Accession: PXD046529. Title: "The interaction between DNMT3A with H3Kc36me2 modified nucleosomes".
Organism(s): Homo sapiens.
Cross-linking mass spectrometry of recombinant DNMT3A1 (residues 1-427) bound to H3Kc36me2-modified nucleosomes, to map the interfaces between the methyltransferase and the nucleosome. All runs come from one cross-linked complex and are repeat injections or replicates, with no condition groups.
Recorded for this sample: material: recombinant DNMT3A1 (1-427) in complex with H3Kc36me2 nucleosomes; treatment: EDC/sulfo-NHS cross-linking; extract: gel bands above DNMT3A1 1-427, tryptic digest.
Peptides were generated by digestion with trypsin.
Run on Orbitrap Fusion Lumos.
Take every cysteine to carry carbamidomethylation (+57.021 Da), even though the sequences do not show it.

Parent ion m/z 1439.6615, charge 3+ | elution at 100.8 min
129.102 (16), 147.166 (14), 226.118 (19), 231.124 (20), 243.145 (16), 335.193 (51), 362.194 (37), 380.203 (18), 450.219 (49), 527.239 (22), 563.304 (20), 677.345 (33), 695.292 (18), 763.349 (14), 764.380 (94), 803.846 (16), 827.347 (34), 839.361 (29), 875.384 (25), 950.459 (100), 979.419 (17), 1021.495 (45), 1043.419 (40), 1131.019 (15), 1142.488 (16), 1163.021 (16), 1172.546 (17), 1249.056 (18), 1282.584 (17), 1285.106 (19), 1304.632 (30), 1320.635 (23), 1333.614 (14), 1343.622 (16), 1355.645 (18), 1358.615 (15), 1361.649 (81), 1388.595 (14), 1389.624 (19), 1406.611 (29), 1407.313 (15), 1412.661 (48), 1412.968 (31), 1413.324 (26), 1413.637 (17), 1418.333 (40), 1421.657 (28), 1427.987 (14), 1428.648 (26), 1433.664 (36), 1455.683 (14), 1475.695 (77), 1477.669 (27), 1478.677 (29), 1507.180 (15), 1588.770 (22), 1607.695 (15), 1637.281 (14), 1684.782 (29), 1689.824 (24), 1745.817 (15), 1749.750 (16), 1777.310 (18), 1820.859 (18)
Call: NKHM[+15.9949]NADTDYSIAEAAFN[+0.9840]KGETAMTINGPWAWSNIDTSK, 55% / NKHM[+15.9949]NADTDYSIAEAAFNKGETAMTINGPWAWSNIDTSK via the M+1 peak, 30%
Species: Escherichia coli
Interpreted peaks under the best match: {"y8": 950.46, "y7": 764.38, "y12": 1361.65, "y13": 1475.70, "y3": 335.19, "y4": 450.22, "y9": 1021.50, "b9": 1043.42, "b3-H2O": 362.19, "precursor-H2O^3": 1433.66, "b7": 827.35, "y6": 677.35, "y11": 1304.63, "b12": 1406.61, "b15^2": 839.36, "b27^2": 1478.68, "b26^2": 1421.66, "y15": 1689.82, "y24^2": 1320.64, "y14": 1588.77, "b4": 527.24, "y5": 563.30, "b2-NH3": 226.12, "y23^2": 1285.11, "b3": 380.20, "b6-NH3": 695.29, "b23^2": 1249.06, "y16": 1820.86, "b32^2": 1777.31, "b13-CH4SO": 1413.64, "b9-CH4SO": 979.42, "y1-H2O": 129.10, "b21^2": 1163.02, "y12-H2O": 1343.62, "b10-CH4SO": 1142.49, "b2": 243.15, "b14^2": 803.85, "y32^2": 1745.82, "b28^2": 1507.18, "b12-H2O": 1388.60, "b7-CH4SO": 763.35}